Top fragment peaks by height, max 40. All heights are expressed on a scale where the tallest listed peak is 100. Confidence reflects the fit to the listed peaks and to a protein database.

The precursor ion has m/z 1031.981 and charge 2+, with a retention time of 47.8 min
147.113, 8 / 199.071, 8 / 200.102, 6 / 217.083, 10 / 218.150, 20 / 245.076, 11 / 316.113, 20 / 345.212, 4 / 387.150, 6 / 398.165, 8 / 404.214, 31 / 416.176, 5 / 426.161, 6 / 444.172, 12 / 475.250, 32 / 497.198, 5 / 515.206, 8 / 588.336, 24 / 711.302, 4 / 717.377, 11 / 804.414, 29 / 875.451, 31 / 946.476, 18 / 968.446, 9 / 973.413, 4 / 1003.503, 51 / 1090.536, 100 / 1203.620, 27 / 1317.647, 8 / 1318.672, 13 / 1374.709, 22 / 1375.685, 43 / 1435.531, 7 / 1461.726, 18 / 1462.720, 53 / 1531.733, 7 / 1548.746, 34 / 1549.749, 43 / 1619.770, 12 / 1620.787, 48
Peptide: GAAN(deam)EASSGNLSGAASELAGEAK - fairly high, 95%
Mods: deamidation on N4
Elemental formula: C82H135N25O37
Backbone bonds with an ion: 17 of 22
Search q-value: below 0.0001
From protein: LEA domain protein (SMACR_05938, A0A8S8ZK75)
Position in protein: 206-228
Species: Sordaria macrospora
Precursor neutral mass: 2061.947 Da
Residues whose order the peaks leave open: G1-A3, N4-E5, S8-G9, G20-E21
What each peak is:
147.113,y1
199.071,internal-SE-H2O
200.102,b3
217.083,internal-SE
218.150,y2
245.076,internal-N(deam)E
316.113,internal-AN(deam)E
387.150,internal-AAN(deam)E
404.214,y4
416.176,a5
426.161,b5-H2O
444.172,b5
475.250,y5
497.198,b6-H2O
515.206,b6
588.336,y6
717.377,y7
804.414,y8
875.451,y9
946.476,y10
973.413,b11
1003.503,y11
1090.536,y12
1203.620,y13
1317.647,y14
1461.726,y16
1531.733,y17-NH3
1548.746,y17
1549.749,y17 iso1
1619.770,y18

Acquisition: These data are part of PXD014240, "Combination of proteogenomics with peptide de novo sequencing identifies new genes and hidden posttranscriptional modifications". Taxonomy: Sordaria macrospora. Experimental condition: strain: R19027 (wild type); genotype: wild type; genome: PRJNA391581; material: mycelium; time: 7 days; medium: BMM liquid medium; method: trypsin digestion, pH 8. Digestion: trypsin.